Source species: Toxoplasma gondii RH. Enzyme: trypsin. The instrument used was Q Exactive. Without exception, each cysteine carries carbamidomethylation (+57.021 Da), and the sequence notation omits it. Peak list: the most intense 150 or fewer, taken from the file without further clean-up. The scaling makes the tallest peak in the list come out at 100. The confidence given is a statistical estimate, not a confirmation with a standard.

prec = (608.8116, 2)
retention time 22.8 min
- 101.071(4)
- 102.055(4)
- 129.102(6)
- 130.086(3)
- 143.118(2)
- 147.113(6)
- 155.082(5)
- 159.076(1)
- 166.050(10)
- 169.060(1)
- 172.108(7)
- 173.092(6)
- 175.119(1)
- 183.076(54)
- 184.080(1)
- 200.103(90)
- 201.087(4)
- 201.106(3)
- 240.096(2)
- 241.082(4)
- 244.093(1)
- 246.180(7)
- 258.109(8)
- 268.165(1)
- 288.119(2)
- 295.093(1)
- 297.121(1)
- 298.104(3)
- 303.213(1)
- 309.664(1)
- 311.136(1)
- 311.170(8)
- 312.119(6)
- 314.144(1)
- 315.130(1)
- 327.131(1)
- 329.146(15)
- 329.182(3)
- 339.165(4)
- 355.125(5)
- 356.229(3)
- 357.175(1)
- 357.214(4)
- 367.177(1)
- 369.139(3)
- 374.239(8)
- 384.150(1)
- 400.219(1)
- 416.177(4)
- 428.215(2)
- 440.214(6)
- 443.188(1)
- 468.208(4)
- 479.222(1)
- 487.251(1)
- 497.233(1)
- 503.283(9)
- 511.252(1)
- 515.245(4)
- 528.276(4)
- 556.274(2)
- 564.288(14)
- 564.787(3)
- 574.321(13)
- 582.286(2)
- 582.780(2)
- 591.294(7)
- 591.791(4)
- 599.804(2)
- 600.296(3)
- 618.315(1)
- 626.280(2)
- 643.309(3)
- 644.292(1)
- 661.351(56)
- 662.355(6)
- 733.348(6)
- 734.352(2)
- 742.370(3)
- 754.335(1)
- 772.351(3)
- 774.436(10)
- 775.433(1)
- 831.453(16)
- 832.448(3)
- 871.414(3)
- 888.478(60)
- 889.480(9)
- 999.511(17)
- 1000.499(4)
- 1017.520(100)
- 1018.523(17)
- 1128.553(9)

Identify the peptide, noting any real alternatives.
AQEGGISAEQVK, probability 0.99

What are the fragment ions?
101.07 [immonium Q], 102.06 [immonium E], 129.10 [y1-H2O], 130.09 [y1-NH3], 147.11 [y1], 159.08 [SA internal], 172.11 [a2], 173.09 [AE-CO internal], 183.08 [b2-NH3], 184.08 [b2-NH3 iso1], 200.10 [b2], 201.09 [AE internal], 201.11 [b2 iso1], 240.10 [QE-H2O internal], 244.09 [EGG internal], 246.18 [y2], 258.11 [QE internal], 288.12 [SAE internal], 297.12 [QEG-H2O internal], 311.14 [b3-H2O], 312.12 [b3-NH3], 315.13 [QEG internal], 329.15 [b3], 329.18 [GISA internal], 339.17 [EQV-H2O internal], 356.23 [y3-H2O], 357.18 [EQV internal], 357.21 [y3-NH3], 369.14 [b4-NH3], 374.24 [y3], 416.18 [SAEQ internal], 428.22 [AEQV internal], 443.19 [b5], 503.28 [y4], 528.28 [a6], 556.27 [b6], 564.29 [y11-H2O 2+], 564.79 [y11-H2O 2+ iso1], 574.32 [y5], 599.80 [precursor-H2O 2+], 600.30 [precursor-NH3 2+], 626.28 [b7-NH3], 643.31 [b7], 661.35 [y6], 662.36 [y6 iso1], 774.44 [y7], 775.43 [y7 iso1], 831.45 [y8], 888.48 [y9], 889.48 [y9 iso1], 999.51 [y10-H2O], 1000.50 [y10-NH3], 1017.52 [y10], 1018.52 [y10 iso1], 1128.55 [y11-NH3]

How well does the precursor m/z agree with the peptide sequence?
The calculated m/z is 608.8120, so the error is -0.7 ppm.

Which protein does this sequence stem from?
Uncharacterized protein (TGVEG_229640, B9Q5U8), residues 877 to 888; it is shared, with other genes numbering 1.